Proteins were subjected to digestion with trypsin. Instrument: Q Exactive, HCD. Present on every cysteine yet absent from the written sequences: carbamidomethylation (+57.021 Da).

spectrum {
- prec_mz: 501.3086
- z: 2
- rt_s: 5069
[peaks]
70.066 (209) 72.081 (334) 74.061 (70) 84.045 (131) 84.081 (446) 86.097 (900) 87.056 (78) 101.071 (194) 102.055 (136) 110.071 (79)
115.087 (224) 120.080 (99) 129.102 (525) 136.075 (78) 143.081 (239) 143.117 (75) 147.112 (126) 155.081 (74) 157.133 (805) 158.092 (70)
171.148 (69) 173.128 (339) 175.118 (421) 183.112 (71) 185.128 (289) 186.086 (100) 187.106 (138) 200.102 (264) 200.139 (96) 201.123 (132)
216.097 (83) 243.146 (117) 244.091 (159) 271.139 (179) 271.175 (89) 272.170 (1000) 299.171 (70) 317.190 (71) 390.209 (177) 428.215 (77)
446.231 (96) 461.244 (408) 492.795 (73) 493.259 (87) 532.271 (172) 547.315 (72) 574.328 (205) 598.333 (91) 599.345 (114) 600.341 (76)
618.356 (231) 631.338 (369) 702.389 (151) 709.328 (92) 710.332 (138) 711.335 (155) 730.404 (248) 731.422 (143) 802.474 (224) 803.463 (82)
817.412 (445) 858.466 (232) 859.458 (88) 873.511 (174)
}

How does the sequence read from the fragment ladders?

The precursor m/z of 501.3086 at charge 2+ translates to a neutral mass of 1000.603 Da.

y-ion ladder, read starting at the C-terminus, from H2O plus a proton (19.018):
y1 175.118: +156.100 = R
y? 547.315: +372.197 = an unresolved gap
y? 618.356: +71.041 = A
y? 802.474: +184.118 = possibly A + L/I (order not shown)
y? 873.511: +71.037 = A
MH+ minus the last y ion: 128.10 = K

b ions: N-terminus first, starting mass one proton (1.007):
b2 200.139: +199.132 = possibly A + K (order not shown)
b3 271.175: +71.036 = A

Joining the ladders at b 271.175 and y 618.356: 113.09 = L/I

That gives KAALA[372.197 Da]R; these steps do not settle the rest. L is written for L/I.

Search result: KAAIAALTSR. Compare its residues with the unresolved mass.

Gap 372.197 -> ALTS (372.201)
Whole peptide: calculated 1000.603 Da, measured 1000.603.

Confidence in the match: confident
Explained peaks: y1 +R (175.118), y5 (547.315), y6 +A (618.356), y8 +AI (802.474), y9 +A (873.511), b2 +KA (200.139), b3 +A (271.175), y1-NH3 (158.092), y6-H2O (600.341), b2-NH3 (183.112), prec-NH3++ (492.795), T immonium (74.061), K-NH3 immonium (84.081), L/I immonium (86.097)